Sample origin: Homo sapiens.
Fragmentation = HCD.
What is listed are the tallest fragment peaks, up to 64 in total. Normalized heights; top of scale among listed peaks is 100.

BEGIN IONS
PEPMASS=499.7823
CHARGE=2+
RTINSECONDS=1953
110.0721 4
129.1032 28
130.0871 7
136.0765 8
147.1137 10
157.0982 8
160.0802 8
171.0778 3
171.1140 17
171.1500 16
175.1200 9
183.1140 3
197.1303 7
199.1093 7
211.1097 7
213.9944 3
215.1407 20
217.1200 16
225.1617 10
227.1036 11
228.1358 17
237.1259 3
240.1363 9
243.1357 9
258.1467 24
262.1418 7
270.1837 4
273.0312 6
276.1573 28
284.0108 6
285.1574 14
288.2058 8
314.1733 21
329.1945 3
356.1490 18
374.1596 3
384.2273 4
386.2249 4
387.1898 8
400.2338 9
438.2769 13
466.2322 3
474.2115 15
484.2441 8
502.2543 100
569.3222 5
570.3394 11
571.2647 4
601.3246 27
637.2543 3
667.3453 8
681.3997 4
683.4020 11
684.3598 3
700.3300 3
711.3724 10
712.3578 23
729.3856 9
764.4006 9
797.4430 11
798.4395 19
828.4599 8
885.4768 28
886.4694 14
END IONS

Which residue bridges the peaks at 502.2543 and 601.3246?
The residue mass of valine (V) is 99.0684, which matches the gap of 99.0703.

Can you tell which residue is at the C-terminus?
It is lysine (K).

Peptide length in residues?
9 residues.

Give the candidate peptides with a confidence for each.
IGVQVPEEK (prob. 99%)

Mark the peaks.
502.2543: y4
276.1573: y2
885.4768: y8
129.1032: y1-H2O
601.3246: y5
258.1467: y2-H2O
712.3578: y6-NH3
356.1490: int. PEE
171.1140: b2
228.1358: int. VQ
285.1574: int. GVQ
227.1036: int. PE
711.3724: y6-H2O
147.1137: y1
729.3856: y6
484.2441: y4-H2O
157.0982: int. GV
828.4599: y7
387.1898: y3-H2O
199.1093: int. PE-CO
130.0871: y1-NH3
197.1303: int. VP
270.1837: b3
384.2273: int. GVQV

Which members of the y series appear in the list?
y1, y2, y4, y5, y6, y7 and y8.

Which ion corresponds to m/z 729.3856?
The m/z 729.3856 peak is y6, meaning the last 6 residues (QVPEEK), charge 1+.